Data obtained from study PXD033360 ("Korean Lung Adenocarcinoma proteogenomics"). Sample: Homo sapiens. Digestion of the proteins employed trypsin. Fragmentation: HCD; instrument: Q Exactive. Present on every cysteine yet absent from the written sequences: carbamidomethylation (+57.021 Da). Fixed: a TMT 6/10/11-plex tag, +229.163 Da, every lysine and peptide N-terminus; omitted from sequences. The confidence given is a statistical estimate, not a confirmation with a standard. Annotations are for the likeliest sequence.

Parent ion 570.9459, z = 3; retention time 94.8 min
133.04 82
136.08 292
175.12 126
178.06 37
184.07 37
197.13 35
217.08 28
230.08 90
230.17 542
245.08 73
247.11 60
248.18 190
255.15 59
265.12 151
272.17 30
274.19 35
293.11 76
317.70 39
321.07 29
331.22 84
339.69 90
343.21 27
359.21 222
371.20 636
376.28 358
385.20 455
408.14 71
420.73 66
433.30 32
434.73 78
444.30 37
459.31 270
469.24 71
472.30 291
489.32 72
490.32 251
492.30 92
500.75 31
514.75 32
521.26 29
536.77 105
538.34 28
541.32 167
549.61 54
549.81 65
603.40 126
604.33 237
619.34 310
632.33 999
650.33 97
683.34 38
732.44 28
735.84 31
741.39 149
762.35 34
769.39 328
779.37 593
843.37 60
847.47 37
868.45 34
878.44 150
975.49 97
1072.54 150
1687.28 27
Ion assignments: {"376.28": "y(1)", "683.34": "y(3)", "843.37": "y(4)", "359.21": "b(1)", "472.30": "b(2)", "632.33": "b(3)", "769.39": "b(4)", "385.20": "b(4)(2+)", "868.45": "b(5)", "434.73": "b(5)(2+)", "514.75": "b(6)(2+)", "459.31": "y(2)-CH4SO", "619.34": "y(3)-CH4SO", "779.37": "y(4)-CH4SO", "878.44": "y(5)-CH4SO", "331.22": "a(1)", "444.30": "a(2)", "604.33": "a(3)", "741.39": "a(4)", "549.61": "p-CH4SO(3+)", "133.04": "Imm-C(cam)", "230.17": "tag ion"}
Hits:
  ELCHVCCM[Oxidation]K (0.99)
Modified residues: oxidation on M8
Intensity explained: 58%
Bonds covered: 7 of 8
Source protein: Disintegrin and metalloproteinase domain-containing protein 10 (ADAM10, O14672)
Location: 592-600
Organism: Homo sapiens
Neutral mass: 1709.816 Da